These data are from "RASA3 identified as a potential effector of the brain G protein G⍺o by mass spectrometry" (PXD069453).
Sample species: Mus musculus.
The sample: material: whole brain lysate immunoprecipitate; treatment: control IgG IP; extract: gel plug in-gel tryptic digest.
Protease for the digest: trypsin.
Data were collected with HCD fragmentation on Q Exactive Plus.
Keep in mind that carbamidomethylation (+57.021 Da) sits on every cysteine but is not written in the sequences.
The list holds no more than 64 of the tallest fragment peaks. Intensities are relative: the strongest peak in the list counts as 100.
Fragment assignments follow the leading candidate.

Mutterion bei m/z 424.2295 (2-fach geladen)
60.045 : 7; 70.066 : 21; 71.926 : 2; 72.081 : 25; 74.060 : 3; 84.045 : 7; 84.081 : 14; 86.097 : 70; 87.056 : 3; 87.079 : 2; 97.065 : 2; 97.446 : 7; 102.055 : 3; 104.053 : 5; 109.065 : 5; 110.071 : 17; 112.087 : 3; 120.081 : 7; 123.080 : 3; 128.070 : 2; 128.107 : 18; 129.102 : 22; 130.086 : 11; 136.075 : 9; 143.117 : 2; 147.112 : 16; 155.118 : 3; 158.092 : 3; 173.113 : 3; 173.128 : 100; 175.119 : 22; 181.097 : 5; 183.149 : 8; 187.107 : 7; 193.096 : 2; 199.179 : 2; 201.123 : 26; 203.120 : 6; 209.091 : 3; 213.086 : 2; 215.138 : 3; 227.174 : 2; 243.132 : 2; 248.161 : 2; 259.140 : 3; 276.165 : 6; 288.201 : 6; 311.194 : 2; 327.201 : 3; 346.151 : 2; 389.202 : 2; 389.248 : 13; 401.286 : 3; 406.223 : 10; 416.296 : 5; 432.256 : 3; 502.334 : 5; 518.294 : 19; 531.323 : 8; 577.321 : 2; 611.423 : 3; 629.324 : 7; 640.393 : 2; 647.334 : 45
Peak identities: 175.119 (y1 +R) | 276.165 (y2 +T) | 389.248 (y3 +L) | 518.294 (y4 +E) | 647.334 (y5 +E) | 201.123 (b2 +SL) | 158.092 (y1-NH3) | 259.140 (y2-NH3) | 629.324 (y5-H2O) | 60.045 (a1) | 173.128 (a2) | 215.138 (int LT) | 243.132 (int LE) | 74.060 (imm. T) | 84.045 (imm. E-H2O) | 86.097 (imm. L/I) | 102.055 (imm. E) | 112.087 (imm. R-NH3)
Proposed peptide: SLEELTR, probability 0.98
Formula: C35H62N10O14; Theoretical neutral mass: 846.4447 Da; Explained intensity: 54%; Measured neutral mass: 846.444 Da; Residues the ladder does not order: S1-L2